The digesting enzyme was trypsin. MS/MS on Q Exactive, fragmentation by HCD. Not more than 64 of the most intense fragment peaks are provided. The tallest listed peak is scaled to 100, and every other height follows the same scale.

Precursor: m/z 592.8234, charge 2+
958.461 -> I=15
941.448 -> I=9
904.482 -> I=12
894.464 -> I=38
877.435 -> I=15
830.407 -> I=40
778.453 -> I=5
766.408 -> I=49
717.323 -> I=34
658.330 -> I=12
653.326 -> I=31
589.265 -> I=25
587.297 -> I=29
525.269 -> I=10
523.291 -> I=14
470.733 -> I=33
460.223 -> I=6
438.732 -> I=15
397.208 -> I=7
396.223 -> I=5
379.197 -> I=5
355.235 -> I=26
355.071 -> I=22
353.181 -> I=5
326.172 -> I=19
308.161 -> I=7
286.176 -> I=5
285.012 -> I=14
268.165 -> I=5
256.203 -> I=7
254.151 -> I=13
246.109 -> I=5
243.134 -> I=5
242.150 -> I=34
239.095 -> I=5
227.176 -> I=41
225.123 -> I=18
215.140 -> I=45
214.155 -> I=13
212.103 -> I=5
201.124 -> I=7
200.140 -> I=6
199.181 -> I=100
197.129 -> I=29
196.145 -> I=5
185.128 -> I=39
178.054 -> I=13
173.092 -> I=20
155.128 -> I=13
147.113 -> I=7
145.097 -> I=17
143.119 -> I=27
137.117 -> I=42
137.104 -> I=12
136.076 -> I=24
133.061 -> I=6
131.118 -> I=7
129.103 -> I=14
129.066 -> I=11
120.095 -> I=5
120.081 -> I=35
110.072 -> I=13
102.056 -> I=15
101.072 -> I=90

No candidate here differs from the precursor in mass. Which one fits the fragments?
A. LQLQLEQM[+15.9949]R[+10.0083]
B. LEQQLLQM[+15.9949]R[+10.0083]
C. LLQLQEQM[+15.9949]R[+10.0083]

C
Per candidate, the matched b and y ions number 6 for A, 3 for B and 8 for C.

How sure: secure, 99%
Annotated peaks:
| m/z | ion |
|---|---|
| 199.18 | a2 |
| 101.07 | imm Q |
| 766.41 | y6-CH4SO |
| 227.18 | b2 |
| 830.41 | y6 |
| 185.13 | y1 |
| 894.46 | y7-CH4SO |
| 717.32 | y5 |
| 470.73 | y7-H2O++ |
| 653.33 | y5-CH4SO |
| 355.24 | b3 |
| 589.27 | y4 |
| 958.46 | y7 |
| 102.06 | imm E |
| 525.27 | y4-CH4SO |
| 941.45 | y7-NH3 |
| 460.22 | y3 |
| 268.17 | y2-CH4SO |
| 396.22 | y3-CH4SO |